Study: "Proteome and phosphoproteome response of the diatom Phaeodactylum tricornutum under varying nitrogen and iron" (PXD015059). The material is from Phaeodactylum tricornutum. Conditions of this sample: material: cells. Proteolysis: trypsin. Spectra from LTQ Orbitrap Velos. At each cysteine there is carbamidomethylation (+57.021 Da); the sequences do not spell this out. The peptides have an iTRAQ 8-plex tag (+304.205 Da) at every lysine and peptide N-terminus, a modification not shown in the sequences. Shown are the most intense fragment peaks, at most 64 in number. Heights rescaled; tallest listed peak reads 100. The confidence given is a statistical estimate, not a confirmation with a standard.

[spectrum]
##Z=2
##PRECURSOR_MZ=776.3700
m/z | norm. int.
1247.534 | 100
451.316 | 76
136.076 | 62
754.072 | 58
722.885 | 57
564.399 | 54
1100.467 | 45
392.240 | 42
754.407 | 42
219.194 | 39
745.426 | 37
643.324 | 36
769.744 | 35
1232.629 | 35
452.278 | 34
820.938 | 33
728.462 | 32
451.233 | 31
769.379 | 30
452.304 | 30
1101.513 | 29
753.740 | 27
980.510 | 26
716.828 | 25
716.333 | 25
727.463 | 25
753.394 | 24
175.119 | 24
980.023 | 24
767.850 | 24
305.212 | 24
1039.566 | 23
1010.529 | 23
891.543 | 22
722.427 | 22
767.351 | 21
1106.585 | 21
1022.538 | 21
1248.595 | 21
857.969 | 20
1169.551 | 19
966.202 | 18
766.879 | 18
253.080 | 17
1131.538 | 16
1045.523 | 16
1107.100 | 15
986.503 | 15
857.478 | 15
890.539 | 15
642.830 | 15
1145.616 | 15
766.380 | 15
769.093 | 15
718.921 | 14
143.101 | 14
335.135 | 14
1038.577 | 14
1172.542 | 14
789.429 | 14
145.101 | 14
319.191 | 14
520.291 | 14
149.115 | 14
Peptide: FSGFNEDFER 90%
PTMs: only the fixed ones
Error: -3.5 ppm
Share of listed intensity explained: 14%
Taxon: Phaeodactylum tricornutum
Order taken from the database: S2-E6
Labelled peaks:
ion	m/z
y1	175.12
intact tag	305.21
y3	451.23
b1	452.28
parent-NH3^2+	767.85
b6	986.50
y9	1100.47
b7	1101.51
b8	1248.60